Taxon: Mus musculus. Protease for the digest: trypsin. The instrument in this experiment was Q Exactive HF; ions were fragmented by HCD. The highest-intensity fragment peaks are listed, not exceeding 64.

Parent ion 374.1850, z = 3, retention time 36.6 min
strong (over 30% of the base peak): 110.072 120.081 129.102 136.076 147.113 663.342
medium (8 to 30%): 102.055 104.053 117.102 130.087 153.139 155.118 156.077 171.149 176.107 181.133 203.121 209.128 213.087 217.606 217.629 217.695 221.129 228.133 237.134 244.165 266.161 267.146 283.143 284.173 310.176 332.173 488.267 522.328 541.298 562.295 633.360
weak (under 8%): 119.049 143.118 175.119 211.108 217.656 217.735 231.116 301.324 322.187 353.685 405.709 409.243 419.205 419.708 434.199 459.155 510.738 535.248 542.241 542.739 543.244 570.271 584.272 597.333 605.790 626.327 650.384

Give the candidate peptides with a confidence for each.
YFFTGSRDK
How sure: 99%

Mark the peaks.
ion	m/z
imm. F	120.081
y1-H2O	129.102
y1-NH3	130.087
imm. Y	136.076
y1	147.113
a2	283.143
y6^2	332.173
y7^2	405.709
y5	562.295
y6	663.342

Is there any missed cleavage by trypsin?
Count: 1. Location: after R7.

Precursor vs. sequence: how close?
The calculated m/z comes out at 374.1856, for an error of -1.5 ppm.